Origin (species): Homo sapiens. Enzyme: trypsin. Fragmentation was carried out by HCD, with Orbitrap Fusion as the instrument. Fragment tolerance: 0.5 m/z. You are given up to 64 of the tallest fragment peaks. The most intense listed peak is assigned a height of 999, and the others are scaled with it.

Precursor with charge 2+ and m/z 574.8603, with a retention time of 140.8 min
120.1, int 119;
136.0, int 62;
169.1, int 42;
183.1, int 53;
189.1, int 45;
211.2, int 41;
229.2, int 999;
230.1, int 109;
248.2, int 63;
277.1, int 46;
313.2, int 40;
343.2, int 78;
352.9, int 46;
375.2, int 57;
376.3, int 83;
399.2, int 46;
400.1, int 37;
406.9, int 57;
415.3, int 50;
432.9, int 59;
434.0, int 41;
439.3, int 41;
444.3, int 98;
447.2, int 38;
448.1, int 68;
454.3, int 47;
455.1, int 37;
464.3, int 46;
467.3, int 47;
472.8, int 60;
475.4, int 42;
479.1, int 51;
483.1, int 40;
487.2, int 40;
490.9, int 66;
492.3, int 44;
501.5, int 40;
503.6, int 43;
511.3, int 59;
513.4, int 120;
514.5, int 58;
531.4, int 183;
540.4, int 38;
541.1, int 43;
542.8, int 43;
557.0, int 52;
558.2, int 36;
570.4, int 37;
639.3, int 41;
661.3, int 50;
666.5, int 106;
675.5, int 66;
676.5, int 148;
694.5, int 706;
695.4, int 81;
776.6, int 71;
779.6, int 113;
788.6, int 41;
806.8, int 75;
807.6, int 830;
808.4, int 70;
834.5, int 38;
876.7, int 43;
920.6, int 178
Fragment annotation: {"229.2": "y2", "444.3": "b2", "531.4": "b3", "694.5": "b4", "807.6": "b5", "920.6": "b6", "211.2": "y2-H2O", "513.4": "b3-H2O", "676.5": "b4-H2O", "666.5": "a4", "779.6": "a5", "136.0": "Imm-Y", "695.4": "b4 M+1"}
Proposed peptide: (+229.16)-TLSYLLPL
Conf.: 0.50
Close rivals: (+229.16)-TLSYIIPI, 0.50
Leucine and isoleucine cannot be told apart here.